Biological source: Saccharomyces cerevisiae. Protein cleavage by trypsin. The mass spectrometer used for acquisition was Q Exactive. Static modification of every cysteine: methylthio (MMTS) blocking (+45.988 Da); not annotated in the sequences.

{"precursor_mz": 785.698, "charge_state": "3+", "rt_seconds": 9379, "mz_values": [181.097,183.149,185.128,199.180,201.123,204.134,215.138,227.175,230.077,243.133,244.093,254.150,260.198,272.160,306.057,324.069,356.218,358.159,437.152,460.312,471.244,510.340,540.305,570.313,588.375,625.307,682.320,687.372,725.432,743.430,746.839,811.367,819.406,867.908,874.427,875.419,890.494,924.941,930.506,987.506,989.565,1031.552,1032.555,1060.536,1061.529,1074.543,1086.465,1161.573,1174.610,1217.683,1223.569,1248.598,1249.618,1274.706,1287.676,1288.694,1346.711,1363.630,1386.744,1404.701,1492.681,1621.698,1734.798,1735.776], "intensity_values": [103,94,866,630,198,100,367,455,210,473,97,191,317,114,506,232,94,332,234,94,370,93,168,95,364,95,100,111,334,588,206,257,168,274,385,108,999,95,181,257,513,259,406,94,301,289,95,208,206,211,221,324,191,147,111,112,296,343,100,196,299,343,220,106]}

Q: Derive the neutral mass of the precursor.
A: 2354.072 Da. Working: subtract the proton mass 1.00728 from the m/z, then multiply by 3.

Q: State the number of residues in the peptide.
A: Length: 22 residues.

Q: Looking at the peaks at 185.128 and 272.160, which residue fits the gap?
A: The distance between the peaks is 87.032, which fits the residue mass of serine (S), 87.032.

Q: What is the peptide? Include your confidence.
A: ALSSCILEEDSSSLCHGASLLK
Probability correct: 0.99

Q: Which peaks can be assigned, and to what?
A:
| m/z | ion |
|---|---|
| 185.128 | b2 |
| 254.150 | b3-H2O |
| 260.198 | y2 |
| 272.160 | b3 |
| 306.057 | internal SSC-H2O |
| 324.069 | internal SSC |
| 356.218 | internal ILE |
| 437.152 | internal LSSC |
| 460.312 | y4 |
| 588.375 | y6 |
| 682.320 | y13++ |
| 725.432 | y7 |
| 746.839 | y14++ |
| 811.367 | y15++ |
| 867.908 | y16++ |
| 874.427 | y8 |
| 987.506 | y9 |
| 1074.543 | y10 |
| 1161.573 | y11 |
| 1248.598 | y12 |
| 1363.630 | y13 |
| 1492.681 | y14 |
| 1621.698 | y15 |
| 1734.798 | y16 |

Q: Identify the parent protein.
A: ADP-ribosylation factor guanine nucleotide-exchange factor SEC7 (SEC7, P11075), residues 369 to 390.